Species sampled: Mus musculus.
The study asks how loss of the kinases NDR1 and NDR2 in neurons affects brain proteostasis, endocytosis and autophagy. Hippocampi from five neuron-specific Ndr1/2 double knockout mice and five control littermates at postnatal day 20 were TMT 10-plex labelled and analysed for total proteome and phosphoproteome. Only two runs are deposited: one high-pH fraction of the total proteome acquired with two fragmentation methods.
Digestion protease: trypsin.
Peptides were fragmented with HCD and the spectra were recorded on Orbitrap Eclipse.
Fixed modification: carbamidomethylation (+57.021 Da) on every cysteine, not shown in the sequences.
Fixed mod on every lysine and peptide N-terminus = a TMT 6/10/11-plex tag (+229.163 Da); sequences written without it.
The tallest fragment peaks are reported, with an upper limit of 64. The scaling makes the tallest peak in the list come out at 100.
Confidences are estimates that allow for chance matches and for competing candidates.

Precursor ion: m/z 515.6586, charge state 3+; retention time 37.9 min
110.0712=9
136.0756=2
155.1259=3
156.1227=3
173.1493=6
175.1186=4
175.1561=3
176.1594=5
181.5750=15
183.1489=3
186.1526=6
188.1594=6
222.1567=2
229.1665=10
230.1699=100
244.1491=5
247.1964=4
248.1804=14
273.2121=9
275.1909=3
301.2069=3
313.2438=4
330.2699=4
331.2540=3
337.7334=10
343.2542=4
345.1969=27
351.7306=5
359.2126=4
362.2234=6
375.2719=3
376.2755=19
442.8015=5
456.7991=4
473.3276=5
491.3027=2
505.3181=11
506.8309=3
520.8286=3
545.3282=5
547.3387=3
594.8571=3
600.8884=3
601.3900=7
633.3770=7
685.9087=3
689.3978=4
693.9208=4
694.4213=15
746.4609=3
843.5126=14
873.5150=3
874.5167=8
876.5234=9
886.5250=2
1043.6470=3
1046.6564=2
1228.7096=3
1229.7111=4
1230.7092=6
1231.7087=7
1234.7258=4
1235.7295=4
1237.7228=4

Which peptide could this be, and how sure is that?
DKPLQEK [very high, 99%]

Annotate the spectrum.
376.2755: y1, 505.3181: y2, 633.3770: y3, 746.4609: y4, 843.5126: y5, 600.8884: y6++, 345.1969: b1, 351.7306: b2++, 456.7991: b4++, 520.8286: b5++, 230.1699: tag ion

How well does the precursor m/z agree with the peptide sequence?
Since the calculated m/z is 515.6587, the error works out to -0.2 ppm.

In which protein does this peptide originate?
Lanosterol 14-alpha demethylase (Cyp51a1, Q8K0C4), residues 330 to 336.

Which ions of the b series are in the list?
b1, b2, b4 and b5.

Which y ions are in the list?
y1, y2, y3, y4, y5 and y6.